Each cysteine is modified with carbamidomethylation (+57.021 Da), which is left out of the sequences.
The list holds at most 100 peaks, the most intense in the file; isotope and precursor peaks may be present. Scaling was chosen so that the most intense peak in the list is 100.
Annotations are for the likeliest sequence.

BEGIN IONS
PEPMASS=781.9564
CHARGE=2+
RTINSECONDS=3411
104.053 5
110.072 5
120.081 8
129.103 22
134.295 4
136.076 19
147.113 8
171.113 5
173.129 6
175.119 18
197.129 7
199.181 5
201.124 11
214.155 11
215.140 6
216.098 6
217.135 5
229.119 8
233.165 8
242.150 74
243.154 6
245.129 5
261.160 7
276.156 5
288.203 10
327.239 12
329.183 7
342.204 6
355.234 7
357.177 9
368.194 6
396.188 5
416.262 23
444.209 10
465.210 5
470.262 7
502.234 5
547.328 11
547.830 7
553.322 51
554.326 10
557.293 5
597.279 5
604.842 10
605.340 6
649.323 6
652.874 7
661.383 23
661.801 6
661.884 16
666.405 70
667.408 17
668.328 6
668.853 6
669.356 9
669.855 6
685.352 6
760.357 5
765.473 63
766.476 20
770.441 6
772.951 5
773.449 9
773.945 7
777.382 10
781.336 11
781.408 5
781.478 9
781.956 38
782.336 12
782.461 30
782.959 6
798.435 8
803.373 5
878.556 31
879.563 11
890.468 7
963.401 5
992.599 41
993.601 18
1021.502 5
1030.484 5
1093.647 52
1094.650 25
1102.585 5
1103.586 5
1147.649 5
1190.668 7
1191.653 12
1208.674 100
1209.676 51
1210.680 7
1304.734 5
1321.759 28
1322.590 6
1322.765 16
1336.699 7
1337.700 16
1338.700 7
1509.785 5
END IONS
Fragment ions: 175.119 [y1+] | 288.203 [y2+] | 416.262 [y3+] | 553.322 [y4+] | 666.405 [y5+] | 765.473 [y6+] | 878.556 [y7+] | 992.599 [y8+] | 1093.647 [y9+] | 547.328 [y9++] | 1208.674 [y10+] | 604.842 [y10++] | 1321.759 [y11+] | 661.383 [y11++] | 242.150 [b3+] | 355.234 [b4+] | 470.262 [b5+] | 685.352 [b7+] | 798.435 [b8+] | 1147.649 [b11+] | 1190.668 [y10-H2O+] | 1191.653 [y10-NH3+] | 1304.734 [y11-NH3+] | 652.874 [y11-NH3++] | 668.328 [b7-NH3+] | 214.155 [a3+] | 327.239 [a4+] | 770.441 [a8+] | 772.951 [precursor-H2O++] | 773.449 [precursor-NH3++] | 781.956 [precursor++] | 171.113 [int GI] | 201.124 [int ID-CO] | 216.098 [int TN] | 229.119 [int ID] | 329.183 [int TNL] | 342.204 [int IID] | 444.209 [int IDTN] | 110.072 [H immonium] | 243.154 [b3+ iso1] | 547.830 [y9++ iso1] | 554.326 [y4+ iso1] | 605.340 [y10++ iso1] | 661.884 [y11++ iso1] | 667.408 [y5+ iso1] | 766.476 [y6+ iso1] | 773.945 [precursor-NH3++ iso1] | 782.461 [precursor++ iso1] | 782.959 [precursor++ iso2] | 879.563 [y7+ iso1] | 993.601 [y8+ iso1] | 1094.650 [y9+ iso1] | 1209.676 [y10+ iso1] | 1210.680 [y10+ iso2] | 1322.765 [y11+ iso1]
Candidates, best first:
1. AGIIDTNLVLHQLR, 99%
Modified residues: none
Share of listed intensity explained: 77%
Neutral mass: 1561.898 Da
Likely interfering peptide: LKEEHYTEYEMIQEMIEK/3 at m/z 781.70, with 147.113 [y1+] | 276.156 [y2+] | 649.323 [y5+] | 777.382 [y6+] | 890.468 [y7+] | 1021.502 [y8+] | 1030.484 [b8+] | 1322.590 [b10+]

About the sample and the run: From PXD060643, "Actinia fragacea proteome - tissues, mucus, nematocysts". The sample was sourced from Actinia fragacea. Sample conditions: extract: SDT buffer protein extract, trypsin digest. Cleavage enzyme: trypsin. The instrument was Q Exactive HF, and the fragmentation method was HCD.